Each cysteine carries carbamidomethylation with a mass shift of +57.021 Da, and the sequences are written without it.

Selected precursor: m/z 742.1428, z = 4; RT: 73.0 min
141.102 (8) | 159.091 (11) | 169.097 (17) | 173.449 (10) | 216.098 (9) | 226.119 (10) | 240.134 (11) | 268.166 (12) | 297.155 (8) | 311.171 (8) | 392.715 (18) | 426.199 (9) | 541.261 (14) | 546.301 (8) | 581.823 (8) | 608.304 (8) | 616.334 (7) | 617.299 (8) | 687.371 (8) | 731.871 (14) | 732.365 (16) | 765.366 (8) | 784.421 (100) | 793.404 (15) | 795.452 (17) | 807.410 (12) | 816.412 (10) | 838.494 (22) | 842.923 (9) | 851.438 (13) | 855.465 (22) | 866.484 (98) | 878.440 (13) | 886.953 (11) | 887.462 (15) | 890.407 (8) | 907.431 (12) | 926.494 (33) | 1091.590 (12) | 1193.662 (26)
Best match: ALQRPSAAAPQAENGPAAAPAVAAPAATEAPK (confidence 0.90)
Modifications: none | Formula: C128H209N39O42 | Calculated mass: 2964.5417 Da | Error: +0.1 ppm | Explained intensity: 83% | Cleavages seen: 12 of 31 | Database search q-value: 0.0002 | Protein: Spliceosome associated factor 3, U4/U6 recycling protein (SART3, Q15020) | Location: 919-950 | Protein's organism: Homo sapiens | Order taken from the database: A1-A8, P10-Q11, E13-G15, P16-A18, P20-V22, A27-K32
Assignments:
141.102 (8) "int(AP-CO)" | 159.091 (11) "unassigned" | 169.097 (17) "int(AP)" | 173.449 (10) "unassigned" | 216.098 (9) "unassigned" | 226.119 (10) "int(PQ)" | 240.134 (11) "int(AAP)" | 268.166 (12) "int(PAV)" | 297.155 (8) "int(APQ)" | 311.171 (8) "int(AAAP)" | 392.715 (18) "y8(2+)" | 426.199 (9) "int(PQAE)" | 541.261 (14) "int(PAATEA)" | 546.301 (8) "b11(2+)" | 581.823 (8) "b12(2+)" | 608.304 (8) "unassigned" | 616.334 (7) "y6" | 617.299 (8) "unassigned" | 687.371 (8) "y7" | 731.871 (14) "b15(2+)" | 732.365 (16) "unassigned" | 765.366 (8) "unassigned" | 784.421 (100) "y8" | 793.404 (15) "unassigned" | 795.452 (17) "b8" | 807.410 (12) "b17-NH3(2+)" | 816.412 (10) "unassigned" | 838.494 (22) "a9" | 842.923 (9) "b18-NH3(2+)" | 851.438 (13) "b18(2+)" | 855.465 (22) "y9" | 866.484 (98) "b9" | 878.440 (13) "b19-NH3(2+)" | 886.953 (11) "b19(2+)" | 887.462 (15) "b19(2+) M+1" | 890.407 (8) "unassigned" | 907.431 (12) "unassigned" | 926.494 (33) "y10" | 1091.590 (12) "b11" | 1193.662 (26) "y13"

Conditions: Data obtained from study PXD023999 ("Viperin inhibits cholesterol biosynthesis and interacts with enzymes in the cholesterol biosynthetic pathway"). Species: Homo sapiens. Conditions of this sample: strain: HEK293T; material: cells; genotype: 3x-FLAG-viperin overexpression; treatment: anti-FLAG pull-down; extract: anti-FLAG immunoprecipitation. Digested with trypsin. Mass spectrometer Orbitrap Fusion, fragmentation HCD.